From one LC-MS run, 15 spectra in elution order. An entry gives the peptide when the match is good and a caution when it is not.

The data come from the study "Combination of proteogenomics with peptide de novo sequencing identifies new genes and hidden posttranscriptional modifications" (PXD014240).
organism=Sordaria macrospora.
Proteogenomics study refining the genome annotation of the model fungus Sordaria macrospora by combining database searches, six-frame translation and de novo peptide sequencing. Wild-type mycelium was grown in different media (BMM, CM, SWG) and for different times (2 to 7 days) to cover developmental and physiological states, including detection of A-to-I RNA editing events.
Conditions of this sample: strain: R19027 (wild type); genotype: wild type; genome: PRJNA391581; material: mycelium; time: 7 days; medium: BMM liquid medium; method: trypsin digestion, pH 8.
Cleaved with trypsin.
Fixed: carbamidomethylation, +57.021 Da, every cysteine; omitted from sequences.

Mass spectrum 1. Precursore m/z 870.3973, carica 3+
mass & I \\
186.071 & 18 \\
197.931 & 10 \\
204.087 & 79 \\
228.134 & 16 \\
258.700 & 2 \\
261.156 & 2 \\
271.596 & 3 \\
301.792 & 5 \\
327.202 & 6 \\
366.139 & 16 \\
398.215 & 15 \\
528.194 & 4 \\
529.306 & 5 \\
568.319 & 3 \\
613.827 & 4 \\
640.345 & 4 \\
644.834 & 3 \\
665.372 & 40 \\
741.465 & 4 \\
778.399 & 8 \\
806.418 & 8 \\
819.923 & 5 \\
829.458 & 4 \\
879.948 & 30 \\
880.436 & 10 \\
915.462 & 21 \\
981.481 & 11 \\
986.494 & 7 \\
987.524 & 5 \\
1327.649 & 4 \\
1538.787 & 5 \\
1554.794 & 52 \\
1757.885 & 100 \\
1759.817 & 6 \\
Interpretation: VQVQN(+1054.37)ASYPAVHNK
Assignment confidence: highly likely, 90%
Not ruled out: -
Annotation:
m/z 1757.89: Y1+
m/z 204.09: HexNAc oxonium
m/z 1554.79: Y0+
m/z 665.37: y6+
m/z 915.46: y8+
m/z 228.13: b2+
m/z 366.14: HexHexNAc oxonium
m/z 398.22: y3+
m/z 986.49: y9+
m/z 327.20: b3+
m/z 528.19: Hex2HexNAc oxonium
m/z 640.35: b6+
m/z 568.32: y5+
m/z 261.16: y2+

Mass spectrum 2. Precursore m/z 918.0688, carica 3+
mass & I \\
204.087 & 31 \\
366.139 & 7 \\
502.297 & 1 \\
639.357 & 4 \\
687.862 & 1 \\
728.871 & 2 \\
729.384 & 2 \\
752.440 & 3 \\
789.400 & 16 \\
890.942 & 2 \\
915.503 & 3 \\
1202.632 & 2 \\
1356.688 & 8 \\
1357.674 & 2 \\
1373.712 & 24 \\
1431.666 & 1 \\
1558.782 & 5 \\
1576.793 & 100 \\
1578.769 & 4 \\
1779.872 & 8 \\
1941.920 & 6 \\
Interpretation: GN(+1378.48)SSLYLHQNIK
Assignment confidence: highly likely, 90%
Not ruled out: -
Annotation:
m/z 1576.79: Y1+
m/z 204.09: HexNAc oxonium
m/z 1373.71: Y0+
m/z 1779.87: Y2+
m/z 366.14: HexHexNAc oxonium
m/z 1941.92: Y3+
m/z 639.36: y5+
m/z 915.50: y7+
m/z 752.44: y6+
m/z 502.30: y4+

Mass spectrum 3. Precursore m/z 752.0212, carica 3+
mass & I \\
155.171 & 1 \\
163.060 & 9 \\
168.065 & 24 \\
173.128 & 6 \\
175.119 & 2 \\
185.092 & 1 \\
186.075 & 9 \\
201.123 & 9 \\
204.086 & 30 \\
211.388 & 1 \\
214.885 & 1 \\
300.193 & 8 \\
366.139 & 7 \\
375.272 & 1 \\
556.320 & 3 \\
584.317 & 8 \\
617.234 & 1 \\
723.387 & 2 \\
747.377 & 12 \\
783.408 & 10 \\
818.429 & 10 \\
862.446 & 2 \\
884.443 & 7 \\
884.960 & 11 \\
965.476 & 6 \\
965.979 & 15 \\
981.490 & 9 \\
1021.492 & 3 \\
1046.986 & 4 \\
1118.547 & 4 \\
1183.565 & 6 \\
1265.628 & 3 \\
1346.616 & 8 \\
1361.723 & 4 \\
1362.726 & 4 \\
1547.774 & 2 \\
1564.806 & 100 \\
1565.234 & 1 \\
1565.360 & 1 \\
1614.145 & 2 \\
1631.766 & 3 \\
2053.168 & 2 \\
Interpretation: SIVFHYPN(+892.32)KTR
Assignment confidence: highly likely, 90%
Not ruled out: -
Annotation:
m/z 1564.81: Y1+
m/z 204.09: HexNAc oxonium
m/z 168.07: HexNAc-2H2O oxonium
m/z 747.38: b6+
m/z 186.08: HexNAc-H2O oxonium
m/z 201.12: b2+
m/z 584.32: b5+
m/z 300.19: b3+
m/z 884.44: Y2++
m/z 366.14: HexHexNAc oxonium
m/z 173.13: a2+
m/z 965.48: Y3++
m/z 1362.73: Y0+ 13C
m/z 1361.72: Y0+
m/z 556.32: a5+
m/z 175.12: y1+

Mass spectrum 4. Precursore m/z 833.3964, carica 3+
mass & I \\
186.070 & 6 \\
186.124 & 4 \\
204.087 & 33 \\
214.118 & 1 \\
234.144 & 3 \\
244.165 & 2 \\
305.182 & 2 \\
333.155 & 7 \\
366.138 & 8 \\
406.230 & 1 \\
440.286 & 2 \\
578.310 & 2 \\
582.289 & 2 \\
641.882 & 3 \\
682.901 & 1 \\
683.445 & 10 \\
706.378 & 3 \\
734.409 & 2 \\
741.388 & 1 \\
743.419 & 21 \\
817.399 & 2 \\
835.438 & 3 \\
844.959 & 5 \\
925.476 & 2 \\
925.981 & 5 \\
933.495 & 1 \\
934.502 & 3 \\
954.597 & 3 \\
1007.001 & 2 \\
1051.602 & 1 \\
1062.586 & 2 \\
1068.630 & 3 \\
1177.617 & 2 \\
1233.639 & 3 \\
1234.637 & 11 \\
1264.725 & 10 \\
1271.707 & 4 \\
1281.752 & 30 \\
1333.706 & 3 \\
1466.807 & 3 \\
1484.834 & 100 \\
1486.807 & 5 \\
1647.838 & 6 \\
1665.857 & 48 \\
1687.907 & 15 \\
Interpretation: NVN(+1216.42)GTLPLTKPK
Assignment confidence: highly likely, 90%
Not ruled out: -
Annotation:
m/z 1484.83: Y1+
m/z 204.09: HexNAc oxonium
m/z 1281.75: Y0+
m/z 1687.91: Y2+
m/z 683.45: y6+
m/z 366.14: HexHexNAc oxonium
m/z 186.12: a2+
m/z 1068.63: y10+
m/z 954.60: y9+
m/z 440.29: y8-H2O++
m/z 244.17: y2+
m/z 925.48: Y3++
m/z 582.29: b6-NH3+
m/z 214.12: b2+

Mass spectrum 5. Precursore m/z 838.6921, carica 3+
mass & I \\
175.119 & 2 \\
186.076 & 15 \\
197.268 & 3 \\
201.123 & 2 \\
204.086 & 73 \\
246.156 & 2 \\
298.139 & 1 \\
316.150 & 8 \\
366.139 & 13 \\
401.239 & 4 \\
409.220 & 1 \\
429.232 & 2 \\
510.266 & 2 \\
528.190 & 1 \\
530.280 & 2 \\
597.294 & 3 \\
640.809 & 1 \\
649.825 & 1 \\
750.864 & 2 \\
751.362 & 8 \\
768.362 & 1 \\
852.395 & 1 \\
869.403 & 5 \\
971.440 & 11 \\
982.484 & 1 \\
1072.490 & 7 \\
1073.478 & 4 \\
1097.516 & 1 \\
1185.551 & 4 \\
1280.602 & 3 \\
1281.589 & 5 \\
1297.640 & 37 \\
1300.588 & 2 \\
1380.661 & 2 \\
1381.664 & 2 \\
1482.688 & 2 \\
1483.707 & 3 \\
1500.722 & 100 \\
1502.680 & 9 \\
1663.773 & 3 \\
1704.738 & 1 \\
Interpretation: LSDLTGN(+1216.42)STYAR
Assignment confidence: highly likely, 90%
Not ruled out: -
Annotation:
m/z 1500.72: Y1+
m/z 204.09: HexNAc oxonium
m/z 1297.64: Y0+
m/z 186.08: HexNAc-H2O oxonium
m/z 366.14: HexHexNAc oxonium
m/z 316.15: b3+
m/z 869.40: y8+
m/z 401.24: a4+
m/z 597.29: y5+
m/z 246.16: y2+
m/z 510.27: y4+
m/z 429.23: b4+
m/z 750.86: Y1++
m/z 175.12: y1+
m/z 530.28: b5+
m/z 201.12: b2+
m/z 409.22: y3+
m/z 768.36: y7+
m/z 528.19: Hex2HexNAc oxonium
m/z 298.14: b3-H2O+
m/z 982.48: y9+
m/z 852.40: y8-NH3+
m/z 1097.52: y10+

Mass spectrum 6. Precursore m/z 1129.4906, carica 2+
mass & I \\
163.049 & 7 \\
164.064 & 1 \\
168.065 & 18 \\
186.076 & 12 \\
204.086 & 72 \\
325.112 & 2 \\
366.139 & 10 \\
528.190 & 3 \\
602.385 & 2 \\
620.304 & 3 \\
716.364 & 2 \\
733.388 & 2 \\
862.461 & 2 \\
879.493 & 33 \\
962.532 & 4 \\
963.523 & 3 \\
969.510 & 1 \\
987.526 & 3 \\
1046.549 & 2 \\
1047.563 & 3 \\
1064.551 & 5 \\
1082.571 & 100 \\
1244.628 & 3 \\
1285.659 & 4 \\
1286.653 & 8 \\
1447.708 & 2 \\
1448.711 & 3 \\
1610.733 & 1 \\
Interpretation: N(+1378.48)YTQLLK
Assignment confidence: highly likely, 90%
Not ruled out: -
Annotation:
m/z 1082.57: Y1+
m/z 204.09: HexNAc oxonium
m/z 879.49: Y0+
m/z 168.07: HexNAc-2H2O oxonium
m/z 186.08: HexNAc-H2O oxonium
m/z 366.14: HexHexNAc oxonium
m/z 1285.66: Y2+
m/z 620.30: b5+
m/z 1448.71: Y3+ 13C
m/z 528.19: Hex2HexNAc oxonium
m/z 602.39: y5+
m/z 733.39: b6+
m/z 1447.71: Y3+
m/z 716.36: b6-NH3+

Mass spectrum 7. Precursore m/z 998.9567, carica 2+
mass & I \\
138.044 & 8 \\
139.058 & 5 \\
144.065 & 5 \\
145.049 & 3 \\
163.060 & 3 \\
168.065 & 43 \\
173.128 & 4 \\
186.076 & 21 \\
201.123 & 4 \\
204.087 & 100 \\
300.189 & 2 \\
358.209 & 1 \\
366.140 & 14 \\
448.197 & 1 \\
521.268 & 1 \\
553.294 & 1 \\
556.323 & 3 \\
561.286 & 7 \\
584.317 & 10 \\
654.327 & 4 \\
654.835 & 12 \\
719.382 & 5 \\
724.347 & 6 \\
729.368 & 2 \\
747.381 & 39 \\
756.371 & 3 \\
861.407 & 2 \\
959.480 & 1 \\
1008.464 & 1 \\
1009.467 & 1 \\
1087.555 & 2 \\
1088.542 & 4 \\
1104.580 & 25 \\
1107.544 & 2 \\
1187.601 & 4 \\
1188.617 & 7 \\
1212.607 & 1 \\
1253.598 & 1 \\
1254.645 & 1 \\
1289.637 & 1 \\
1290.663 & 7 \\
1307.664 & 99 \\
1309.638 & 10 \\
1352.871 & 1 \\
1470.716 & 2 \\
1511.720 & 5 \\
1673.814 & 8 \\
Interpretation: SIVFHYPN(+892.32)K
Assignment confidence: highly likely, 90%
Not ruled out: -
Annotation:
m/z 204.09: HexNAc oxonium
m/z 1307.66: Y1+
m/z 168.07: HexNAc-2H2O oxonium
m/z 747.38: b6+
m/z 1104.58: Y0+
m/z 186.08: HexNAc-H2O oxonium
m/z 366.14: HexHexNAc oxonium
m/z 584.32: b5+
m/z 719.38: a6+
m/z 144.07: HexNAc fragment oxonium
m/z 201.12: b2+
m/z 173.13: a2+
m/z 654.33: Y1++
m/z 556.32: a5+
m/z 300.19: b3+
m/z 729.37: b6-H2O+
m/z 358.21: y3+
m/z 448.20: internal FHY
m/z 521.27: y4+

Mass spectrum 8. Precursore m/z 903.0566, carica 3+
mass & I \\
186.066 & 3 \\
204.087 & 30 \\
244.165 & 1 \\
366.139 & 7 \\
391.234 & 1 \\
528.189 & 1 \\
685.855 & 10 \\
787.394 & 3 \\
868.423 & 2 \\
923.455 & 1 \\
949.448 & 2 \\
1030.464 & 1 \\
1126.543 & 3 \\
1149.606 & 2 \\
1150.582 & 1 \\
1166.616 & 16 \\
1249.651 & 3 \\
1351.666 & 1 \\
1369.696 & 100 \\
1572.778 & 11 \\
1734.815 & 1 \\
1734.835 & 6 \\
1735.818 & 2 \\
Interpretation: GN(+1540.53)FTEVKFPK
Assignment confidence: highly likely, 90%
Not ruled out: -
Annotation:
m/z 1369.70: Y1+
m/z 204.09: HexNAc oxonium
m/z 1166.62: Y0+
m/z 1572.78: Y2+
m/z 366.14: HexHexNAc oxonium
m/z 1734.84: Y3+
m/z 244.17: y2+
m/z 923.46: b8+
m/z 391.23: y3+
m/z 528.19: Hex2HexNAc oxonium

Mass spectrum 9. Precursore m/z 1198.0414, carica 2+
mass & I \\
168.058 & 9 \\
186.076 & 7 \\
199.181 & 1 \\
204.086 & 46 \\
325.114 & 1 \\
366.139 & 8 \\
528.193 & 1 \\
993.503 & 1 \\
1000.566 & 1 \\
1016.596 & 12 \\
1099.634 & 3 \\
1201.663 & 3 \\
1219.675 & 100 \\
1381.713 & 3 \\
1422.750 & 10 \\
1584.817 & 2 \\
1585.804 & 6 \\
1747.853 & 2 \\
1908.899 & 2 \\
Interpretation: unknown

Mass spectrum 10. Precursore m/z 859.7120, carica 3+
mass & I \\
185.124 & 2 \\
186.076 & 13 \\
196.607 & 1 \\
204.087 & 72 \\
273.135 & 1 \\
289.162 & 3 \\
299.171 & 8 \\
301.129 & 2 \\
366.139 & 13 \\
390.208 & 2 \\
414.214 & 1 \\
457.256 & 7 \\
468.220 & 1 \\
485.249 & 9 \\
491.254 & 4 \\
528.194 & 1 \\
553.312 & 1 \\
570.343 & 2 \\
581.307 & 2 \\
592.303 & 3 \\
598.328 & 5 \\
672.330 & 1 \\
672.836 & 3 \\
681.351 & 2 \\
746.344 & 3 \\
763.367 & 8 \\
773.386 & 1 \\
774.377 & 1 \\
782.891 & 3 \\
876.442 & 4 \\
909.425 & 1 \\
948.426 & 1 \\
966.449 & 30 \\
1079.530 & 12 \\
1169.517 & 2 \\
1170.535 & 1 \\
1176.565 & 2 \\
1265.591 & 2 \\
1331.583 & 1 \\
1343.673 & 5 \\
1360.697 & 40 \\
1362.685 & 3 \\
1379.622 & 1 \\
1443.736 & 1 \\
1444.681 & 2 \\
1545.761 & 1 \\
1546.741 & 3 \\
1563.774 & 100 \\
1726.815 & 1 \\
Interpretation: LANWIGN(+1216.42)TTTNR
Assignment confidence: highly likely, 90%
Not ruled out: -
Annotation:
m/z 1563.77: Y1+
m/z 204.09: HexNAc oxonium
m/z 1360.70: Y0+
m/z 366.14: HexHexNAc oxonium
m/z 186.08: HexNAc-H2O oxonium
m/z 485.25: b4+
m/z 763.37: y7+
m/z 299.17: b3+
m/z 457.26: a4+
m/z 598.33: b5+
m/z 876.44: y8+
m/z 491.25: y4+
m/z 289.16: y2+
m/z 592.30: y5+
m/z 746.34: y7-NH3+
m/z 301.13: internal NW
m/z 1176.57: y10+
m/z 390.21: y3+
m/z 581.31: b5-NH3+
m/z 273.14: internal NW-CO
m/z 528.19: Hex2HexNAc oxonium
m/z 414.21: internal NWI
m/z 468.22: b4-NH3+

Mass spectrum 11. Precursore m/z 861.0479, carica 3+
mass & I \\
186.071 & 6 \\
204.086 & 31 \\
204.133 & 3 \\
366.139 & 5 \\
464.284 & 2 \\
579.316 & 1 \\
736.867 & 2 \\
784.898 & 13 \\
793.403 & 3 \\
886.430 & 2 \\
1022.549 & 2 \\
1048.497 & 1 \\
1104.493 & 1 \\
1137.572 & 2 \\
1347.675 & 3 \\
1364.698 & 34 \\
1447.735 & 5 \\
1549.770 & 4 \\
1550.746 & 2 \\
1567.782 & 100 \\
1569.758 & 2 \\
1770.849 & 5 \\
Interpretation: LN(+1216.42)DTKVDDFLGK
Assignment confidence: highly likely, 90%
Not ruled out: -
Annotation:
m/z 1567.78: Y1+
m/z 1364.70: Y0+
m/z 204.09: HexNAc oxonium
m/z 366.14: HexHexNAc oxonium
m/z 1770.85: Y2+
m/z 204.13: y2+
m/z 793.40: y7+
m/z 1022.55: y9+
m/z 464.28: y4+
m/z 1137.57: y10+
m/z 579.32: y5+
m/z 1048.50: b9+

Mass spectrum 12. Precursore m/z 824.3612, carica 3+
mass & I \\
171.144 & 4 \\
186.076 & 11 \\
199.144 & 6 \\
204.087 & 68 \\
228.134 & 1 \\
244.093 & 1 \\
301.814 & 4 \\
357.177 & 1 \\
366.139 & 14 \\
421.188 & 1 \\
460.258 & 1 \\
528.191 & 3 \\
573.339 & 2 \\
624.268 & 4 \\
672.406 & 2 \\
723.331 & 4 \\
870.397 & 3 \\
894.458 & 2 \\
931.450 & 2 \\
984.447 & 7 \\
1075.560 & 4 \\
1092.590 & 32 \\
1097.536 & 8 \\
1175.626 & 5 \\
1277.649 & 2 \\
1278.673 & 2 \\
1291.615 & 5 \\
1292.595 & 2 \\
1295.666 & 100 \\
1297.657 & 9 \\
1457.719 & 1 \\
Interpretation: VVINFVCN(+1378.48)K
Assignment confidence: highly likely, 90%
Not ruled out: -
Annotation:
m/z 1295.67: Y1+
m/z 204.09: HexNAc oxonium
m/z 1092.59: Y0+
m/z 366.14: HexHexNAc oxonium
m/z 186.08: HexNAc-H2O oxonium
m/z 199.14: b2+
m/z 528.19: Hex2HexNAc oxonium
m/z 573.34: b5+
m/z 894.46: y7+
m/z 672.41: b6+
m/z 421.19: y3+
m/z 228.13: internal IN

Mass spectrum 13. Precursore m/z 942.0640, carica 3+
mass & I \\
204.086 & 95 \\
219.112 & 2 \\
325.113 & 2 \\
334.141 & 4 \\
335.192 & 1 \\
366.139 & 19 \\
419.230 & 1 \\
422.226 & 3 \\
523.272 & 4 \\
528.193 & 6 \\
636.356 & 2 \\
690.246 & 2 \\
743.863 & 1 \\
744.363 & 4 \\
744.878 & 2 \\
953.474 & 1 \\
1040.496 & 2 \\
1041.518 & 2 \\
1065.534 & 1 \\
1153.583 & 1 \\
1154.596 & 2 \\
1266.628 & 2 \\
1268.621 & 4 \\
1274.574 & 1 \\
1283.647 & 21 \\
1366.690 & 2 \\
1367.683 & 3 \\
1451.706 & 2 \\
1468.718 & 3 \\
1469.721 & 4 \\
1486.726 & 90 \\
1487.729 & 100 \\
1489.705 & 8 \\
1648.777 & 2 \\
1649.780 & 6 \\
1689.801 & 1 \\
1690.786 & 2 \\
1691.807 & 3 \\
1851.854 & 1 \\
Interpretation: AFDISN(+1540.53)LTSSTK
Assignment confidence: highly likely, 90%
Not ruled out: -
Annotation:
m/z 1487.73: Y1+ 13C
m/z 204.09: HexNAc oxonium
m/z 1486.73: Y1+
m/z 1283.65: Y0+
m/z 366.14: HexHexNAc oxonium
m/z 528.19: Hex2HexNAc oxonium
m/z 334.14: b3+
m/z 523.27: y5+
m/z 744.36: b7-NH3+
m/z 422.23: y4+
m/z 219.11: b2+
m/z 636.36: y6+
m/z 743.86: Y1++
m/z 1065.53: y10+
m/z 1689.80: Y2+
m/z 1851.85: Y3+
m/z 335.19: y3+

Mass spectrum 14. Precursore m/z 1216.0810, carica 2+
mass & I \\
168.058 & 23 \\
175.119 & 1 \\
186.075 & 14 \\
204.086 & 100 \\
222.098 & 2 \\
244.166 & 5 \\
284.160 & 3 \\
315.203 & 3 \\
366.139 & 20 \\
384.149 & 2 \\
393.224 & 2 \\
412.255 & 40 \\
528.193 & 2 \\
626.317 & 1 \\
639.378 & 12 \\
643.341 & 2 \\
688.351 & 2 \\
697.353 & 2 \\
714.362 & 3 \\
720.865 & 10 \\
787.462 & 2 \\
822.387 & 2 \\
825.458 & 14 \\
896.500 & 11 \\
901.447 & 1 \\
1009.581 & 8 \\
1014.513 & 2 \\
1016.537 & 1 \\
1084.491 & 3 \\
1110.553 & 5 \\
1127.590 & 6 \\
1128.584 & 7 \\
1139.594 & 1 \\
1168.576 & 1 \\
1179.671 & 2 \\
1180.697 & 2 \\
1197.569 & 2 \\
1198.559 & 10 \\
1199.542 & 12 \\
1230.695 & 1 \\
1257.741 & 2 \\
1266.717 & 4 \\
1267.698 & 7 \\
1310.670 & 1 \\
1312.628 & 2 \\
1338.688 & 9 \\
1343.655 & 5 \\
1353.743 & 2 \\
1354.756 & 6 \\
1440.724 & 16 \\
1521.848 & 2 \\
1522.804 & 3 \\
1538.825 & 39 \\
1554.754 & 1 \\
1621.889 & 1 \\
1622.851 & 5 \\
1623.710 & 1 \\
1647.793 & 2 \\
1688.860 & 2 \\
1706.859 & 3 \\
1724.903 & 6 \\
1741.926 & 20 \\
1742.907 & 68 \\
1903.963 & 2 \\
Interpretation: N(+892.32)ASSGLLAWGGLPPAK
Assignment confidence: highly likely, 90%
Not ruled out: -
Annotation:
m/z 204.09: HexNAc oxonium
m/z 412.26: y4+
m/z 1538.83: Y0+
m/z 1741.93: Y1+
m/z 366.14: HexHexNAc oxonium
m/z 186.08: HexNAc-H2O oxonium
m/z 825.46: y8+
m/z 639.38: y7+
m/z 896.50: y9+
m/z 1009.58: y10+
m/z 1128.58: b12+ 13C
m/z 1127.59: b12+
m/z 1110.55: b12-NH3+
m/z 1266.72: y13+
m/z 315.20: y3+
m/z 697.35: b8-NH3+
m/z 528.19: Hex2HexNAc oxonium
m/z 1353.74: y14+
m/z 1014.51: b11+
m/z 643.34: b7+
m/z 1179.67: y12+
m/z 626.32: b7-NH3+

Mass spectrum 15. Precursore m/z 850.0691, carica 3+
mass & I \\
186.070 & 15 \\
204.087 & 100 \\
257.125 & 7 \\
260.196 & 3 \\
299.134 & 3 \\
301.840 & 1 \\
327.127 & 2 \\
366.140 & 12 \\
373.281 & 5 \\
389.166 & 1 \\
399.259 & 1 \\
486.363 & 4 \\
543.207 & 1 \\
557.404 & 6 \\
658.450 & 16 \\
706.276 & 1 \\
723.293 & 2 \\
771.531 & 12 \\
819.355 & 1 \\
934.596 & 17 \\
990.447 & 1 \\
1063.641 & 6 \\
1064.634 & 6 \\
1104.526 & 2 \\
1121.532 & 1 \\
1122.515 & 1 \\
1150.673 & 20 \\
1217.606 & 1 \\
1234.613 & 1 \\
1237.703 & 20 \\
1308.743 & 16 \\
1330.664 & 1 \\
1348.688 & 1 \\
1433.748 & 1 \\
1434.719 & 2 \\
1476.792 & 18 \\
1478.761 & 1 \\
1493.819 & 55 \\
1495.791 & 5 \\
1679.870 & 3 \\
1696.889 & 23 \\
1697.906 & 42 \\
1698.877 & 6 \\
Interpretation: AN(+1054.37)ASSEYLTALLIK
Assignment confidence: highly likely, 90%
Not ruled out: -
Annotation:
m/z 204.09: HexNAc oxonium
m/z 1493.82: Y0+
m/z 1697.91: Y1+ 13C
m/z 1696.89: Y1+
m/z 1237.70: y11+
m/z 1150.67: y10+
m/z 934.60: y8+
m/z 658.45: y6+
m/z 1308.74: y12+
m/z 366.14: HexHexNAc oxonium
m/z 771.53: y7+
m/z 257.13: b3+
m/z 557.40: y5+
m/z 1063.64: y9+
m/z 373.28: y3+
m/z 486.36: y4+
m/z 260.20: y2+
m/z 723.29: b7+
m/z 327.13: b4-NH3+
m/z 1104.53: b11-NH3+
m/z 990.45: b10-H2O+
m/z 543.21: b6-NH3+
m/z 1217.61: b12-NH3+
m/z 819.36: b8-NH3+
m/z 706.28: b7-NH3+
m/z 1121.53: b11+
m/z 399.26: internal LTAL